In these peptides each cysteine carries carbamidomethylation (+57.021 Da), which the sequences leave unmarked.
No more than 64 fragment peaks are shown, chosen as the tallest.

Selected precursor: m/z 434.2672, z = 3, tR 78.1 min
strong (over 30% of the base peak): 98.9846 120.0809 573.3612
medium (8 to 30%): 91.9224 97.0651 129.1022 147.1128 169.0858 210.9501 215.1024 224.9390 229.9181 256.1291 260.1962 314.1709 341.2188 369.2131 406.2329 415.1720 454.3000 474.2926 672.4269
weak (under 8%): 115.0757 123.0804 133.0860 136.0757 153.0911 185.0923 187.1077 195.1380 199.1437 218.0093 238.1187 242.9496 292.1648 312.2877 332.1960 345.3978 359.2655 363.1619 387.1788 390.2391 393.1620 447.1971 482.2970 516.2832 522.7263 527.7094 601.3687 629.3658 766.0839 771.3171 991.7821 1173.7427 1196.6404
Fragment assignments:
m/z 147.11: y1 +K
m/z 260.20: y2 +L
m/z 359.27: y3 +V
m/z 474.29: y4 +D
m/z 573.36: y5 +V
m/z 672.43: y6 +V
m/z 369.21: b4
m/z 482.30: b5 +L
m/z 629.37: b6 +F
m/z 129.10: y1-H2O
m/z 341.22: a4
m/z 454.30: a5
m/z 601.37: a6
m/z 238.12: int PSA-H2O
m/z 256.13: int PSA
m/z 314.17: int VVD
m/z 332.20: int ALF
m/z 516.28: int PSALF
m/z 120.08: F immonium
Proposed peptide: LPSALFVVDVLK 0.99
Modified residues: none | Calculated monoisotopic mass: 1299.7802 Da | Precursor error: -0.3 ppm | Explained intensity: 55% | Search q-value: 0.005 | Measured neutral mass: 1299.780 Da

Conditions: Proteins were digested with trypsin. Spectra were acquired on Q Exactive HF.